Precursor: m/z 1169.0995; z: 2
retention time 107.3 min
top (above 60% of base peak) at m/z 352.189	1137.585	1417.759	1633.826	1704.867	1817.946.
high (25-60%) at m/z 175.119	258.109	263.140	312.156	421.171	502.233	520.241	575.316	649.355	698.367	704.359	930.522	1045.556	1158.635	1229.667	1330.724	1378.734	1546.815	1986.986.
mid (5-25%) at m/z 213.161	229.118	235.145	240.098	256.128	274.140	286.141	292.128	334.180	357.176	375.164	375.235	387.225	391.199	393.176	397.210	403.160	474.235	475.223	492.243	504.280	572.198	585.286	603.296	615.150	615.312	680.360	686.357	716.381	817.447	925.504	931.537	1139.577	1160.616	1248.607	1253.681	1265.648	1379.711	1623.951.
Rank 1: EGAYVLASESTALDLIEAETVR
Assignment confidence: very high
Mods: none
Molecular formula: C101H165N25O38
Precursor error: +4.2 ppm
Intensity explained: 61%
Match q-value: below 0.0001
Protein: Amidophosphoribosyltransferase (purF, Q1DDB0)
Position in protein: 203-224
Taxon: Myxococcus xanthus
Stretches of unproven order: E1-A3, T20-V21
Fragment assignments: 175.119 [y(1)+]; 213.161 [int(VL)]; 229.118 [int(LD)]; 235.145 [int(YV-CO)]; 240.098 [b(3)-H2O+]; 258.109 [b(3)+]; 263.140 [int(YV)]; 292.128 [int(GAY)]; 375.235 [y(3)+]; 391.199 [int(GAYV)]; 393.176 [a(4)+]; 403.160 [b(4)-H2O+]; 421.171 [b(4)+]; 492.243 [a(5)+]; 502.233 [b(5)-H2O+]; 504.280 [y(4)+]; 520.241 [b(5)+]; 575.316 [y(5)+]; 615.312 [b(6)-H2O+]; 686.357 [b(7)-H2O+]; 704.359 [b(7)+]; 817.447 [y(7)+]; 930.522 [y(8)+]; 1045.556 [y(9)+]; 1158.635 [y(10)+]; 1229.667 [y(11)+]; 1330.724 [y(12)+]; 1417.759 [y(13)+]; 1546.815 [y(14)+]; 1633.826 [b(16)+]; 1704.867 [y(16)+]; 1817.946 [y(17)+]

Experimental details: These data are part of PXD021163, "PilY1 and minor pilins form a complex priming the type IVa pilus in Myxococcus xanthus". Derived from Myxococcus xanthus DK 1622. Experimental condition: strain: DK1622 derivative. Cleaved with trypsin. The data come from Q Exactive.